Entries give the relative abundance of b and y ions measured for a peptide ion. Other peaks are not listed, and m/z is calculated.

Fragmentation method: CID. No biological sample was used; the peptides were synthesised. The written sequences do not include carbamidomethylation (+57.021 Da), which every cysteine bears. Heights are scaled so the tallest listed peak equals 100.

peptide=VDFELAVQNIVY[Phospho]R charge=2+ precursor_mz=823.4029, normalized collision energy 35
```
'418.149','23' y2
'491.214','11' b4
'517.217','30' y3
'521.758','3' y8^2
'578.300','25' y9^2
'604.298','19' b5
'630.301','16' y4
'642.821','12' y10^2
'675.335','28' b6
'716.355','14' y11^2
'744.344','34' y5
'774.403','100' b7
'872.403','18' y6
'902.462','21' b8
'971.471','29' y7
'1016.505','12' b9
'1042.508','26' y8
'1129.589','22' b10
'1155.592','22' y9
'1228.657','18' b11
'1284.635','3' y10
'1471.687','8' b12
```

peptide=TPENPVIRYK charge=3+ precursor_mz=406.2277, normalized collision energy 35
```
'147.113','5' y1
'199.108','12' b2
'290.184','2' y4^2
'310.176','5' y2
'328.150','10' b3
'339.719','5' y5^2
'388.245','34' y6^2
'442.193','15' b4
'445.266','20' y7^2
'454.253','2' b8^2
'466.277','7' y3
'509.788','63' y8^2
'535.785','5' b9^2
'539.246','15' b5
'558.314','100' y9^2
'579.361','51' y4
'638.314','2' b6
'775.482','5' y6
```

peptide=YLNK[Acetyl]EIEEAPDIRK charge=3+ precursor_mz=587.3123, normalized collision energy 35
```
'277.155','5' b2
'303.214','4' y2
'314.692','6' y5^2
'350.211','4' y6^2
'414.732','5' y7^2
'416.298','7' y3
'466.740','1' b7^2
'479.254','3' y8^2
'531.325','3' y4
'535.796','4' y9^2
'561.303','3' b4
'566.780','1' b9^2
'600.317','4' y10^2
'628.378','18' y5
'685.370','9' y11^2
'690.346','4' b5
'699.415','21' y6
'742.391','100' y12^2
'798.933','13' y13^2
'803.430','5' b6
'828.457','6' y7
'932.472','3' b7
'957.500','2' y8
'1061.515','3' b8
'1132.552','1' b9
```